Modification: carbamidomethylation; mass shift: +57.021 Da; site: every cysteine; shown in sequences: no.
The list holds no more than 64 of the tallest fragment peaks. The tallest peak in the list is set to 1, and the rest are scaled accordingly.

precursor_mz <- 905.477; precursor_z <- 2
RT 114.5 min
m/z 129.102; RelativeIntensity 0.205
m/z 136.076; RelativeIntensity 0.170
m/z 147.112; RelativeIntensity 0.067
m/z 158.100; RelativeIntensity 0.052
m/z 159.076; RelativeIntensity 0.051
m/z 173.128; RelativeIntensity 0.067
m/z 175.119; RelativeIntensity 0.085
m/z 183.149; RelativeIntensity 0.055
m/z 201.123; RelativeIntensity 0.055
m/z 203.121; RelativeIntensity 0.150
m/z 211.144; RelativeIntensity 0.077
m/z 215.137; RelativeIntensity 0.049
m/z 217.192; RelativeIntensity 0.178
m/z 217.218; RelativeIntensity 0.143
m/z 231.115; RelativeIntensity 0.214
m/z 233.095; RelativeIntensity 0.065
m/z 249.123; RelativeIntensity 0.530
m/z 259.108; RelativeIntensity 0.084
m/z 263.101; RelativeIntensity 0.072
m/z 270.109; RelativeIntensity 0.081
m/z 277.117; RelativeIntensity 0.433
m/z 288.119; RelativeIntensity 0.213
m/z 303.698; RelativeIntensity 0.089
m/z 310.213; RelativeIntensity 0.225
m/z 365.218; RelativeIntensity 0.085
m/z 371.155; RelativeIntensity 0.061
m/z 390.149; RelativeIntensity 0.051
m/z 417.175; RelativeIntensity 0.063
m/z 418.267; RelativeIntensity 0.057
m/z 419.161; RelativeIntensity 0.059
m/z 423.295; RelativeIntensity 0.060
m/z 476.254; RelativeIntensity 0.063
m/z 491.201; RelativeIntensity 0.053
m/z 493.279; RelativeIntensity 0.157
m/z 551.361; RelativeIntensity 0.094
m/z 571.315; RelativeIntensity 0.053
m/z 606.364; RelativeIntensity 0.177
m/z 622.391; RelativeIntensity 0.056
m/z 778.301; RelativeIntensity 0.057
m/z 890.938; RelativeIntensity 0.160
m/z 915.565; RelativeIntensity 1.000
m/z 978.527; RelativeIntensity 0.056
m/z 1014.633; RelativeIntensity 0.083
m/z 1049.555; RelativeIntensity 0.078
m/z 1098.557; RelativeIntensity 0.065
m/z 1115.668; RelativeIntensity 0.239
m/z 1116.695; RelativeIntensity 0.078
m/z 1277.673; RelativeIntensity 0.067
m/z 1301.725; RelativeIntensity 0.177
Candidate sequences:
1) EFMTGETVPIVLQAFK: 0.99
Modifications: none
Formula: C84H132N18O24S
Explained intensity: 66%
Backbone bonds with an ion: 8 of 15
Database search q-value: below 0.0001
Source protein: Glutamate--tRNA ligase (gltX, A0AAX1K1D0)
Position in protein: 395-410
Protein's organism: Streptococcus mutans
Neutral mass: 1808.939 Da
Order not shown by the fragments: E1-F2, M3-E6, P9-V11, A14-F15
Peak assignments: y1-18 129.102 | y1 147.112 | TG internal 159.076 | TV-28 internal 173.128 | PI-28 internal 183.149 | TV internal 201.123 | PI internal 211.144 | MT internal 233.095 | a2 249.123 | b2-18 259.108 | TGE-18 internal 270.109 | b2 277.117 | TGE internal 288.119 | VPI internal 310.213 | y3 365.218 | b3-18 390.149 | MTGE internal 419.161 | PIVL internal 423.295 | y4-17 476.254 | b4-18 491.201 | y4 493.279 | y5 606.364 | PIVLQA internal 622.391 | b7-18 778.301 | y8 915.565 | y9 1014.633 | y10 1115.668

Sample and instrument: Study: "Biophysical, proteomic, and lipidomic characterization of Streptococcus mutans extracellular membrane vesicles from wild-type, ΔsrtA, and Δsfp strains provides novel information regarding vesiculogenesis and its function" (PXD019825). In terms of species, the sample is from Streptococcus mutans serotype C. Sample conditions: material: cytoplasmic membrane; medium: Terleckyj defined medium; genotype: sfp deletion. Digest: trypsin. The instrument was Q Exactive HF.